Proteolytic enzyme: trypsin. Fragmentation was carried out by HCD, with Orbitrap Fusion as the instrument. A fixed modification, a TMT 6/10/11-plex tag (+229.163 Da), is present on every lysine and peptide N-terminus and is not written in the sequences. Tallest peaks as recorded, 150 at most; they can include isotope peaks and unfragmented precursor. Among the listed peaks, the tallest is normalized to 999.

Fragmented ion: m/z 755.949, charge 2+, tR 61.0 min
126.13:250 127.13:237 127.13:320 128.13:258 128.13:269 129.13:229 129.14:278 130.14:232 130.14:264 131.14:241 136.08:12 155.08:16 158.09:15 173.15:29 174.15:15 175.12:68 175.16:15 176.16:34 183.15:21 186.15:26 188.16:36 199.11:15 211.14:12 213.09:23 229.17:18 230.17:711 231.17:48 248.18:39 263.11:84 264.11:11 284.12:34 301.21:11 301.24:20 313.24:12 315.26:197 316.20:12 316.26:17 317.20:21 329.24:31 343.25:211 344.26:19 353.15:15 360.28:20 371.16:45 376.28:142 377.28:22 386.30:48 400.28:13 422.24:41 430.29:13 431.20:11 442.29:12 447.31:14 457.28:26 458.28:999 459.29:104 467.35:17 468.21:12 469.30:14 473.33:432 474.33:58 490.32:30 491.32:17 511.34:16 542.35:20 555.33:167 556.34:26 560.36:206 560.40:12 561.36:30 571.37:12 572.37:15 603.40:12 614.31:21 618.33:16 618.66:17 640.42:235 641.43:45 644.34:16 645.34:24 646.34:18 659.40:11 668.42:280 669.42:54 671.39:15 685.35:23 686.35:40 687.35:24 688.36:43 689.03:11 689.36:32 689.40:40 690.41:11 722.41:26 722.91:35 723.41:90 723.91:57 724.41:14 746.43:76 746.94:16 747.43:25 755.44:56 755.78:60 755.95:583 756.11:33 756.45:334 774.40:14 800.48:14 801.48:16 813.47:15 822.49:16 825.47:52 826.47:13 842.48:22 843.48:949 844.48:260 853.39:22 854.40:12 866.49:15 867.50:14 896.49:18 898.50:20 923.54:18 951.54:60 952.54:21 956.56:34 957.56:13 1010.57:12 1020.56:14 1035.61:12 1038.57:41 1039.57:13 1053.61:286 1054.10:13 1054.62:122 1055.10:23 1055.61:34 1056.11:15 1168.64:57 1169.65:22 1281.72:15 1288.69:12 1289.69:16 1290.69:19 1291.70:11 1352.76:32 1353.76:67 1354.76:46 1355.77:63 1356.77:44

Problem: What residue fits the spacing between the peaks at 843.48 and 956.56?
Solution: The gap equals 113.08 and corresponds to leucine or isoleucine (L/I), which has a residue mass of 113.08.

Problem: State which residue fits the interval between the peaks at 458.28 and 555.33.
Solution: Measured gap 97.05 versus residue mass 97.05: a match to proline (P).

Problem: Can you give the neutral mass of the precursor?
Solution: 1509.883 Da, obtained as 2 × (m/z − 1.00728).

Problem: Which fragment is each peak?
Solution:
- y(1) +K, 376.28
- y(2) +P, 473.33
- y(3) +S, 560.36
- y(4) +E, 689.40
- y(5) +G, 746.43
- y(6) +P, 843.48
- y(6)^2, 422.24
- y(7) +I, 956.56
- y(8) +P, 1053.61
- y(9) +D, 1168.64
- b(1) +I, 343.25
- b(2) +D, 458.28
- b(3) +P, 555.33
- b(4) +I, 668.42
- b(6) +PG, 822.49
- b(7) +E, 951.54
- b(8) +S, 1038.57
- y(3)-18, 542.35
- y(4)-18, 671.39
- y(6)-18, 825.47
- y(8)-18, 1035.61
- b(8)-18, 1020.56
- a(1), 315.26
- a(2), 430.29
- a(4), 640.42
- a(7), 923.54
- a(8), 1010.57
- parent-18^2, 746.94
- parent^2, 755.95
- internal PG, 155.08
- internal PI-28, 183.15
- internal PI, 211.14
- internal DP, 213.09
- internal PGE, 284.12
- internal PGES, 371.16
- internal PGESP, 468.21
- tag ion, 230.17
- reporter, 126.13
- reporter, 127.13
- reporter, 127.13
- reporter, 128.13
- reporter, 128.13
- reporter, 129.13
- reporter, 129.14
- reporter, 130.14
- reporter, 130.14
- reporter, 131.14
- tag ion isotope, 231.17
- a(1) isotope, 316.26
- b(1) isotope, 344.26
- y(1) isotope, 377.28
- b(2) isotope, 459.29
- y(2) isotope, 474.33
- b(3) isotope, 556.34
- y(3) isotope, 561.36
- a(4) isotope, 641.43
- b(4) isotope, 669.42
- y(4) isotope, 690.41
- y(5) isotope, 747.43
- parent^2 isotope, 756.45
- y(6)-18 isotope, 826.47
- y(6) isotope, 844.48
- b(7) isotope, 952.54
- y(7) isotope, 957.56
- b(8) isotope, 1039.57
- y(8) isotope, 1054.62
- y(9) isotope, 1169.65

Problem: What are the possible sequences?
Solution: IDPIPGESPK, 99%

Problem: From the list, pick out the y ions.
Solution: y1, y2, y3, y4, y5, y6, y7, y8 and y9.

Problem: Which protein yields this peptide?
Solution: Eukaryotic translation initiation factor 5B (eIF5B, Q9NJH7), residues 1085 to 1094; number of other genes with the same peptide: 2.

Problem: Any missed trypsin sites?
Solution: No site was missed.

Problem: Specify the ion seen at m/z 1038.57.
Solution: That peak, m/z 1038.57, is b(8): the first 8 residues (IDPIPGES), charge 1+.